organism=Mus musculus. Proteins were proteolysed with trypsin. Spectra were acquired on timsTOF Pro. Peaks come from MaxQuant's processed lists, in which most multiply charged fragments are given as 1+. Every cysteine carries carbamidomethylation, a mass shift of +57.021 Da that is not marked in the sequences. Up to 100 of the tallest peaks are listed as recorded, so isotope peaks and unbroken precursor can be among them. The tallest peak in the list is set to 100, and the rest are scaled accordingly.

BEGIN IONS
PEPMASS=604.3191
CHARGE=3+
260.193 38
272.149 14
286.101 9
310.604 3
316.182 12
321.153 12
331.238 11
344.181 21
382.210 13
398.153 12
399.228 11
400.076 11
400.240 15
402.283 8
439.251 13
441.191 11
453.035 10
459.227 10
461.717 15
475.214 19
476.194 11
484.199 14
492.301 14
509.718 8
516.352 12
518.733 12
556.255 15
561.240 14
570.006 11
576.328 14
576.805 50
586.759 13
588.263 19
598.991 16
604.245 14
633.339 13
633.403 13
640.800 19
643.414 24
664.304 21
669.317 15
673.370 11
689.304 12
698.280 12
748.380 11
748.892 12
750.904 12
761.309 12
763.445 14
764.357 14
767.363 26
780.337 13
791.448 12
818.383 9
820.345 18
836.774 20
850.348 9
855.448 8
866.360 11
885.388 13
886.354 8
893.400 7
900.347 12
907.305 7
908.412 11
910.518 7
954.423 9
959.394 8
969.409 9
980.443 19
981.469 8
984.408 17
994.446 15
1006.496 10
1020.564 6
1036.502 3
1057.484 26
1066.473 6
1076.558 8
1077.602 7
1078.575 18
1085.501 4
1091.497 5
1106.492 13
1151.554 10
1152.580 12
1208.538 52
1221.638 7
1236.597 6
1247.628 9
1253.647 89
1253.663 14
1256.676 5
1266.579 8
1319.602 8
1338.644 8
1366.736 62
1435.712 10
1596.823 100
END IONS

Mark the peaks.
260.193 y2, 331.238 y3, 643.414 y6, 1152.580 y10, 576.805 y10^2, 1253.647 y11, 1366.736 y12, 748.380 y13^2, 1596.823 y14, 855.448 y15^2, 316.182 b3, 763.445 y7-17, 1020.564 y9-17, 1236.597 y11-17, 344.181 internal-LTE

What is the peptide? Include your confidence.
TLTEITDQEHQIAALK (99%)

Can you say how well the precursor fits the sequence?
Theoretical m/z = 604.3230, thus error = -6.5 ppm.

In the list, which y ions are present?
y2, y3, y6, y10, y11, y12, y13, y14 and y15.

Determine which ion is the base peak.
Ion: y14. m/z: 1596.823. Corresponds to the last 14 residues (TEITDQEHQIAALK), charge 1+.

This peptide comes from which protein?
Tektin-4 (Tekt4, Q149S1), residues 325 to 340.